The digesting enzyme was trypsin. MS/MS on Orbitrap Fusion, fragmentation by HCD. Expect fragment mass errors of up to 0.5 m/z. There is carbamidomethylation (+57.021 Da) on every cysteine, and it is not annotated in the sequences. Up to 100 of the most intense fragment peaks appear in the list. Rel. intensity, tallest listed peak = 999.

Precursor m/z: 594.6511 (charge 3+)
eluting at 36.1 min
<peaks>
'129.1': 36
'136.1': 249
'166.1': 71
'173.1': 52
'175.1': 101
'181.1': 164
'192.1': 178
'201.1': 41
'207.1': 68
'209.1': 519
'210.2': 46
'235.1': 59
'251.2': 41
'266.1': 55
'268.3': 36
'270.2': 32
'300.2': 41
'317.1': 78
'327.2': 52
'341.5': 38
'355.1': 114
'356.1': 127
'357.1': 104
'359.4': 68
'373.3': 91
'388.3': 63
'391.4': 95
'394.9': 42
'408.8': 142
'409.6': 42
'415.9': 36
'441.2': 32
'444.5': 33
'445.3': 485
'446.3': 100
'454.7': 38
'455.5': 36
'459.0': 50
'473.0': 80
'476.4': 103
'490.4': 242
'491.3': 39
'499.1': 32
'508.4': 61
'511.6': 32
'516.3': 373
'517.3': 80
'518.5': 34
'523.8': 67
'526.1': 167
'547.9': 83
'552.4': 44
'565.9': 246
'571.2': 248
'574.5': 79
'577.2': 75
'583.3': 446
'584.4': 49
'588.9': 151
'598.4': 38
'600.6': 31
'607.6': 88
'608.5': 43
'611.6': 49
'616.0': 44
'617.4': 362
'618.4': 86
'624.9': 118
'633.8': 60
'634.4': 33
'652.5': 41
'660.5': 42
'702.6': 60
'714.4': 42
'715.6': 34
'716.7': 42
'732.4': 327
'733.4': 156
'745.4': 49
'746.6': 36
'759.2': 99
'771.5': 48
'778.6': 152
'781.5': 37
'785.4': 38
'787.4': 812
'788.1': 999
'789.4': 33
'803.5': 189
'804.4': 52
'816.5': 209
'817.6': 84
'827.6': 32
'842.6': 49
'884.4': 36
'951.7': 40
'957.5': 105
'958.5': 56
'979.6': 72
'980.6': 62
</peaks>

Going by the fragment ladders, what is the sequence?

The 3+ precursor ion, m/z 594.6511, has neutral mass 1780.931 Da.

y series (read from the C-terminus; start 19.018, water plus a proton):
y1 175.1: +156.1 = R
y? 388.3: +213.2 = maybe G + R, or N + V; order not shown
y? 445.3: +57.0 = G
y? 516.3: +71.0 = A
y? 617.4: +101.1 = T
y? 732.4: +115.0 = D
y? 803.5: +71.1 = A
From the final y ion to the whole peptide (MH+): 978.4 = a gap (residues unknown)

b ladder from the N-terminus, baseline proton = 1.007:
b2 209.1: +208.1 = maybe A + H; order not shown
b3 266.1: +57.0 = G
b? 745.4: +479.3 = a gap (residues unknown)
b? 816.5: +71.1 = A
b? 979.6: +163.1 = Y

These steps get as far as {208.1}G{479.3}AYADTAG{213.2}R, leaving the gaps open.

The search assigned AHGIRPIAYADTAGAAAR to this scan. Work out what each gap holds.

Gap 208.1 -> AH (208.096)
Gap 479.3 -> IRPI (479.322)
Gap 213.2 -> AAA (213.111)
Whole peptide: calculated 1780.933 Da, measured 1780.931.

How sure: high
What each peak is: 175.1 is y1, 388.3 is y4, 445.3 is y5, 516.3 is y6, 617.4 is y7, 732.4 is y8, 803.5 is y9, 759.2 is y15(2+), 787.4 is y16(2+), 571.2 is y17(3+), 209.1 is b2, 266.1 is b3, 745.4 is b7, 373.3 is b7(2+), 816.5 is b8, 408.8 is b8(2+), 979.6 is b9, 490.4 is b9(2+), 526.1 is b10(2+), 583.3 is b11(2+), 633.8 is b12(2+), 714.4 is y8-18, 778.6 is y16-18(2+), 181.1 is a2, 588.9 is precursor-18(3+), 136.1 is immonium Y, 446.3 is y5 13C, 618.4 is y7 13C, 817.6 is b8 13C